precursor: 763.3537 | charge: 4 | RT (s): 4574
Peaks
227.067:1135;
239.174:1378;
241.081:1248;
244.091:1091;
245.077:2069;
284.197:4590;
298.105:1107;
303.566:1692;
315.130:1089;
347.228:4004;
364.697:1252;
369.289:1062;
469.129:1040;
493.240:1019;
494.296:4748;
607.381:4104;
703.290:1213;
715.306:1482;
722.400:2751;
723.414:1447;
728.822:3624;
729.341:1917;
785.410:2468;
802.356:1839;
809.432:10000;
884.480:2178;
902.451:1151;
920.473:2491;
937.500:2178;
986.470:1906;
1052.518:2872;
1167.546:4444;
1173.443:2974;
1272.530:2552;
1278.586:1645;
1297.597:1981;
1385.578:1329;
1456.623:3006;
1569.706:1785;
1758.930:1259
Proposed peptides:
1) ALVLDC[Propionamide]HYPEDEIGQEDDQSDIFSIK, probability 90%
Mods: propionamide on C6
Elemental formula: C132H200N32O49S
Theoretical neutral mass: 3049.3863 Da
Explained intensity: 64%
Backbone bonds with an ion: 12 of 25
From protein: Complement component 1 Q subcomponent-binding protein, mitochondrial (C1QBP, Q3T0B6)
Residues: 178-203
Peak identities: 347.228 y(3), 494.296 y(4), 607.381 y(5), 722.400 y(6), 809.432 y(7), 937.500 y(8), 1052.518 y(9), 1167.546 y(10), 284.197 b(3), 986.470 b(8), 1456.623 b(12), 728.822 b(12)++, 1569.706 b(13), 920.473 y(8)-NH3, 1278.586 y(11)-H2O, 227.067 int. ED-H2O, 244.091 int. DQ, 245.077 int. ED, 315.130 int. GQE

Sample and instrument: Species: Bos taurus. Proteins were cut into peptides with trypsin. The spectra were recorded on Q Exactive HF.